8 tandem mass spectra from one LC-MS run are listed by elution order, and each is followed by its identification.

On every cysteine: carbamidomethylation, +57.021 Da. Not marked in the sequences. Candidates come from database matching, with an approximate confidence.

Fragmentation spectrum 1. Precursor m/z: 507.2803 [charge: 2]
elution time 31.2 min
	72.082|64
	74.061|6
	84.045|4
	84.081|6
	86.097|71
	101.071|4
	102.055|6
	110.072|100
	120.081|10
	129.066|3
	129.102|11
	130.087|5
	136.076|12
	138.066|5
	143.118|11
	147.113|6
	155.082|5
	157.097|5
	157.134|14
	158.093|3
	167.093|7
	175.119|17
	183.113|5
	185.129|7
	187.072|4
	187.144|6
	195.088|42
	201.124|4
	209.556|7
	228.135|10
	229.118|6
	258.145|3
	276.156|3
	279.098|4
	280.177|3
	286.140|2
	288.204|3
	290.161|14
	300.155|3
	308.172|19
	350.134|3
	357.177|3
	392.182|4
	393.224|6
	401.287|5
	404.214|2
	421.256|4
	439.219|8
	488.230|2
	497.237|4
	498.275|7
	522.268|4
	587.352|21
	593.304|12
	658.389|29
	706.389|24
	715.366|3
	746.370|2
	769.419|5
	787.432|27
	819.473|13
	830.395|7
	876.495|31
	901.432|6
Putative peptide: HGIIAEFAR
Confidence: very high, 99%
Other possibilities: n/a
Theoretical neutral mass: 1012.5454 Da | Precursor error: +0.6 ppm | Share of listed intensity explained: 55%
Ion assignments: 110.072 is H immonium, 86.097 is L/I immonium, 195.088 is b2, 876.495 is y8, 706.389 is y6, 308.172 is b3, 175.119 is y1, 290.161 is b3-H2O, 157.134 is internal IA-CO, 819.473 is y7, 593.304 is y5, 120.081 is F immonium, 167.093 is a2, 498.275 is p-H2O++, 185.129 is internal IA, 102.055 is E immonium, 393.224 is y3, 421.256 is b4, 84.045 is E-H2O immonium, 522.268 is y4, 280.177 is a3, 158.093 is y1-NH3
Apparently also in the isolation window: AGVEAGEIIR (2+, m/z 507.78): 129.066 is b2, 228.135 is b3, 288.204 is y2, 357.177 is b4, 401.287 is y3, 587.352 is y5, 658.389 is y6, 787.432 is y7

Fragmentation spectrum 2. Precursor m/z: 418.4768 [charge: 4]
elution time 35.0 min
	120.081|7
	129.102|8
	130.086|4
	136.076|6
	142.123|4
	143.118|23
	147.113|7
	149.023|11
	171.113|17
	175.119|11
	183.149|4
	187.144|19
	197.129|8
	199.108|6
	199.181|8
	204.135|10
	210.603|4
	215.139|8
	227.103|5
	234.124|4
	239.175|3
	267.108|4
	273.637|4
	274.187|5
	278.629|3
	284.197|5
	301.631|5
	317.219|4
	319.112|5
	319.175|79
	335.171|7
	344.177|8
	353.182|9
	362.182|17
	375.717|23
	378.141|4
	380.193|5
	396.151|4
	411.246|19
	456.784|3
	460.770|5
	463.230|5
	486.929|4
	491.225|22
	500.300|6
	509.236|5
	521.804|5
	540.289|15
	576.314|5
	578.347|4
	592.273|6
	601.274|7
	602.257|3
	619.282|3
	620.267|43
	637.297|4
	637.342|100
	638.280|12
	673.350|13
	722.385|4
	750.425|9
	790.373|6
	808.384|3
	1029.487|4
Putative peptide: ELHEEIGLLPEHVR
Confidence: very high, 99%
Other possibilities: n/a
Theoretical neutral mass: 1669.8788 Da | Precursor error: -0.4 ppm | Share of listed intensity explained: 67% | Organism: Cupriavidus necator
Ion assignments: 637.342 is y5, 319.175 is y5++, 620.267 is b5-H2O, 143.118 is internal IG-CO, 375.717 is y6++, 491.225 is b4-H2O, 411.246 is y3, 362.182 is b3-H2O, 171.113 is internal IG, 540.289 is y4, 638.280 is b5, 175.119 is y1, 750.425 is y6, 215.139 is a2, 790.373 is b7-H2O, 199.108 is internal PE-CO, 509.236 is b4, 274.187 is y2, 463.230 is internal PEHV, 460.770 is y8++, 284.197 is internal IGL, 227.103 is internal PE, 380.193 is b3, 396.151 is internal HEE, 267.108 is internal HE, 378.141 is internal HEE-H2O, 808.384 is b7

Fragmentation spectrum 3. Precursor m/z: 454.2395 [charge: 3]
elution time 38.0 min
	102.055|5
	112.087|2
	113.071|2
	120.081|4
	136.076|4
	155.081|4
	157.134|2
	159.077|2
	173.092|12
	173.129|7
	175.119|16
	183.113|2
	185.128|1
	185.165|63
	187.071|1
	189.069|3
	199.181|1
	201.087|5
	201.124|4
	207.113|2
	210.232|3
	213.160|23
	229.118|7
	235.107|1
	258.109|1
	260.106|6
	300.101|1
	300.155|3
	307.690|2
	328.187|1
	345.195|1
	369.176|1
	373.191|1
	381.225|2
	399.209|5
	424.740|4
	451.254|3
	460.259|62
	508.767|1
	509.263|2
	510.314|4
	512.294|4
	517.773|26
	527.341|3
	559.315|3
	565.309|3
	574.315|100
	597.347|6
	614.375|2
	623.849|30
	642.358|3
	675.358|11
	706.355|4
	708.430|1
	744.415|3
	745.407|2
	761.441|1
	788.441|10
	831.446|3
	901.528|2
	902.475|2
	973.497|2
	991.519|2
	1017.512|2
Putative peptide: AEGMAIIYISHR
Confidence: high, 90%
Other possibilities: n/a
Theoretical neutral mass: 1359.6969 Da | Precursor error: -0.2 ppm | Share of listed intensity explained: 15%
Ion assignments: 175.119 is y1, 173.092 is a2, 675.358 is y5, 788.441 is y6, 201.087 is b2, 399.209 is y3, 102.055 is E immonium, 512.294 is y4, 136.076 is Y immonium, 112.087 is R-NH3 immonium, 901.528 is y7, 258.109 is b3

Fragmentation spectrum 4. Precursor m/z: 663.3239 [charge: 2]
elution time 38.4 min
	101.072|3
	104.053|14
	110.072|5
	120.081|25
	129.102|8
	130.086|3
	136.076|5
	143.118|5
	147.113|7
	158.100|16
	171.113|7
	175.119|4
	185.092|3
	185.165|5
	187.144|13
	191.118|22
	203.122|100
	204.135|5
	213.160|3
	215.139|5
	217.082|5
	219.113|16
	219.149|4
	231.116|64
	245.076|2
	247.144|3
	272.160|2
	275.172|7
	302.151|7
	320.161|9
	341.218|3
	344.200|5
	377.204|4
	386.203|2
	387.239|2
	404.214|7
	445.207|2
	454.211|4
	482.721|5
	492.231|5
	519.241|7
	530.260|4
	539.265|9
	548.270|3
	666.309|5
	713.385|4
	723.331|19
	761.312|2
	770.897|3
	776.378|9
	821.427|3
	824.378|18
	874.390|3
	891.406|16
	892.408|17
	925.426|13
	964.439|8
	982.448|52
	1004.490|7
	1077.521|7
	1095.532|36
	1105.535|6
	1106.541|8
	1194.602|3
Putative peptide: MVIGTTGFDEAGK
Confidence: very high, 99%
Other possibilities: n/a
Theoretical neutral mass: 1324.6333 Da | Precursor error: -0.0 ppm | Share of listed intensity explained: 69% | Organism: Cupriavidus necator
Ion assignments: 203.122 is a2, 231.116 is b2, 982.448 is y10, 1095.532 is y11, 120.081 is F immonium, 723.331 is y7, 824.378 is y8, 104.053 is M immonium, 925.426 is y9, 539.265 is y11-H2O++, 129.102 is y1-H2O, 964.439 is y10-H2O, 275.172 is y3, 171.113 is internal IG, 147.113 is y1, 404.214 is y4, 519.241 is y5, 1077.521 is y11-H2O, 217.082 is internal DE-CO, 185.165 is internal VI-CO, 666.309 is y6, 482.721 is y10-H2O++, 143.118 is internal IG-CO, 344.200 is b3, 204.135 is y2, 454.211 is y9-H2O++, 130.086 is y1-NH3, 548.270 is y11++, 213.160 is internal VI, 1194.602 is y12, 272.160 is internal IGT, 386.203 is y4-H2O, 245.076 is internal DE

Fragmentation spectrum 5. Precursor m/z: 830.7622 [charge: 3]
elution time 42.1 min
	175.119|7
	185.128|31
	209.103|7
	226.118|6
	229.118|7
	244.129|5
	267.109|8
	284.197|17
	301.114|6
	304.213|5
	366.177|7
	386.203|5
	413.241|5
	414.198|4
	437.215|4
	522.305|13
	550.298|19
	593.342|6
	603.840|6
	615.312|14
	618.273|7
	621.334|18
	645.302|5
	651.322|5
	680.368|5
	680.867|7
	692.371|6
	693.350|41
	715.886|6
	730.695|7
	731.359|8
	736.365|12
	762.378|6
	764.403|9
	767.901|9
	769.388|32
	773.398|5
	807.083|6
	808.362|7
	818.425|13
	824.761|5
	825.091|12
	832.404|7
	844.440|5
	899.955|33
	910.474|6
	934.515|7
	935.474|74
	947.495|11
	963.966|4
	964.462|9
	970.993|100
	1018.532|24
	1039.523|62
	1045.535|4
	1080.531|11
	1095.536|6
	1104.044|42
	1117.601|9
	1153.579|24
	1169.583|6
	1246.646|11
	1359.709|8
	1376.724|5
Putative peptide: AIVEHAAYTGIQRPMTLYWGGR
Confidence: high, 90%
Other possibilities: n/a
Theoretical neutral mass: 2489.2638 Da | Precursor error: +0.4 ppm | Share of listed intensity explained: 68% | Organism: Cupriavidus necator
Ion assignments: 970.993 is y17++, 935.474 is y16++, 1039.523 is y18++, 1104.044 is y19++, 899.955 is y15++, 769.388 is y20+++, 185.128 is b2, 1153.579 is y20++, 550.298 is b5, 621.334 is b6, 284.197 is b3, 522.305 is a5, 818.425 is y14++, 736.365 is y19+++, 825.091 is p-NH3+++, 1080.531 is y9, 767.901 is y13++, 267.109 is internal EH, 209.103 is internal HA, 175.119 is y1, 366.177 is internal VEH, 229.118 is internal VE, 692.371 is b7, 807.083 is y21+++, 1095.536 is y19-NH3++, 593.342 is a6, 824.761 is p-H2O+++, 413.241 is b4, 437.215 is internal VEHA

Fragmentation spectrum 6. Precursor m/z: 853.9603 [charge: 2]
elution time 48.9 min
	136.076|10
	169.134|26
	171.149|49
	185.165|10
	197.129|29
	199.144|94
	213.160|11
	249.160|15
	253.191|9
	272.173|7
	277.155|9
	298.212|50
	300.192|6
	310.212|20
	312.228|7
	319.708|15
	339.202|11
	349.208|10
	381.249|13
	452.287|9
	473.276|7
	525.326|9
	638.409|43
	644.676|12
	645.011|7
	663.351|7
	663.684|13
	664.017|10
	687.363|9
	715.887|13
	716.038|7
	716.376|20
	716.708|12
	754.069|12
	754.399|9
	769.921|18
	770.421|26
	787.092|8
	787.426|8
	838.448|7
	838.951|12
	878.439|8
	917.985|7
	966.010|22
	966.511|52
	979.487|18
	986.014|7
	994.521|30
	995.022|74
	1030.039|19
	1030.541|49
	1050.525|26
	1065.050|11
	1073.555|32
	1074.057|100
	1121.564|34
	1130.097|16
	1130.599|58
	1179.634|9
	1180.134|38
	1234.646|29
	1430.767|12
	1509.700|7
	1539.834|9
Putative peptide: YLPVLAATNMQGVTTK
Confidence: high, 90%
Other possibilities: n/a
Theoretical neutral mass: 1705.9073 Da | Precursor error: -0.7 ppm | Share of listed intensity explained: 14% | Organism: Cupriavidus necator
Ion assignments: 1121.564 is y11, 1234.646 is y12, 1050.525 is y10, 979.487 is y9, 249.160 is a2, 715.887 is y14++, 1430.767 is y14, 136.076 is Y immonium, 349.208 is y3, 277.155 is b2, 878.439 is y8, 473.276 is b4

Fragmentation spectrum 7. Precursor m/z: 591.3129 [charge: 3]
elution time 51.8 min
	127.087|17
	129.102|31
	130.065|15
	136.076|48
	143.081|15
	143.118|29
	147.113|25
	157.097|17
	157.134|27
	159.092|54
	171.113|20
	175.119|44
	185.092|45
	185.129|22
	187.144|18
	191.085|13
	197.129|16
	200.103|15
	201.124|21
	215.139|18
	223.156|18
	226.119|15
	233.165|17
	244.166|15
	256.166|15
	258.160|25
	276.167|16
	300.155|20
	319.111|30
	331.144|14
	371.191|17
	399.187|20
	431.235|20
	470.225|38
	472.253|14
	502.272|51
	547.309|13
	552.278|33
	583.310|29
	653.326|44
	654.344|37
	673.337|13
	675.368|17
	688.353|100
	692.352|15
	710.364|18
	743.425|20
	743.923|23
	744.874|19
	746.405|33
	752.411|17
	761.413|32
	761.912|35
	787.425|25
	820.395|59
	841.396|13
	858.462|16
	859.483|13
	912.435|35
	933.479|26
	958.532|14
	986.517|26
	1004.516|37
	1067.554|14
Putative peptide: AMQLTGAIGAAVWAQQR
Confidence: very high, 99%
Other possibilities: n/a
Theoretical neutral mass: 1770.9199 Da | Precursor error: -1.7 ppm | Share of listed intensity explained: 24% | Organism: Cupriavidus necator
Ion assignments: 688.353 is y5, 159.092 is W immonium, 502.272 is y4, 175.119 is y1, 986.517 is y9, 787.425 is y6, 431.235 is y3, 858.462 is y7, 200.103 is internal GAA, 1067.554 is b12-NH3, 331.144 is b3, 673.337 is b7

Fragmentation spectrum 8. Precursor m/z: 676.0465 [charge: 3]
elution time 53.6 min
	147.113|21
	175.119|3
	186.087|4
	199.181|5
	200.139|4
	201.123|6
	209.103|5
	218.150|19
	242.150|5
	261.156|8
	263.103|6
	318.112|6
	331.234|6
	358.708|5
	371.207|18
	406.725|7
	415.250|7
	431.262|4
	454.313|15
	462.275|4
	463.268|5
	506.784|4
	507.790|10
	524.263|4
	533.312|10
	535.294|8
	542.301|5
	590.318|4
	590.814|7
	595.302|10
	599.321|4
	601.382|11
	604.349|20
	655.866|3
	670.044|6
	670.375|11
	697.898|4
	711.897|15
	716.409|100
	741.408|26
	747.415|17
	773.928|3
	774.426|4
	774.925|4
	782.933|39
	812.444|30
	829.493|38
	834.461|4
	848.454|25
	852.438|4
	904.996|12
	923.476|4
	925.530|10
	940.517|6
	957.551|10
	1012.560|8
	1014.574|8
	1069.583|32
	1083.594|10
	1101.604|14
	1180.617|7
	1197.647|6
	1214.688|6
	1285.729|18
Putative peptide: RLALFDIQGSLAHAAMLAK
Confidence: very high, 99%
Other possibilities: n/a
Theoretical neutral mass: 2025.1194 Da | Precursor error: -0.8 ppm | Share of listed intensity explained: 92% | Organism: Cupriavidus necator
Ion assignments: 716.409 is b6, 782.933 is b15++, 829.493 is b7, 1069.583 is y11, 812.444 is y8, 741.408 is y7, 848.454 is b16++, 147.113 is y1, 604.349 is y6, 218.150 is y2, 1285.729 is b12, 371.207 is y7++, 747.415 is b14++, 454.313 is b4, 711.897 is b13++, 1101.604 is b10, 904.996 is b17++, 601.382 is b5, 670.375 is p-NH3+++, 957.551 is b8, 507.790 is b9++, 1083.594 is b10-H2O, 925.530 is y9, 533.312 is y5, 1012.560 is y10, 535.294 is y11++, 1014.574 is b9, 406.725 is y8++, 1180.617 is y12-NH3, 415.250 is b7++, 590.814 is y12-NH3++, 1197.647 is y12, 263.103 is internal FD, 331.234 is y3, 940.517 is b18++, 201.123 is y2-NH3, 670.044 is p-H2O+++, 1214.688 is b11, 542.301 is b10-H2O++, 209.103 is internal AH, 463.268 is y9++, 358.708 is b6++, 242.150 is internal IQ, 599.321 is y12++, 200.139 is y2-H2O, 774.925 is b15-NH3++ iso1, 590.318 is y12-H2O++, 462.275 is y4, 186.087 is internal QG, 774.426 is b15-NH3++, 506.784 is y10++, 773.928 is b15-H2O++, 655.866 is y13++

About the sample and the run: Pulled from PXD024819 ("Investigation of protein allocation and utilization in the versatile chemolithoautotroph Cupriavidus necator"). Source species: Cupriavidus necator H16. The sample: strain: H16 (DSM 428); genome: GCA_000009285.2; material: whole cells; setting: chemostat steady state; medium: minimal medium, ammonium limitation (fructose carbon source); dilution rate: 0.20 per hour. Proteins were cut into peptides with trypsin. Acquired on Q Exactive HF with HCD.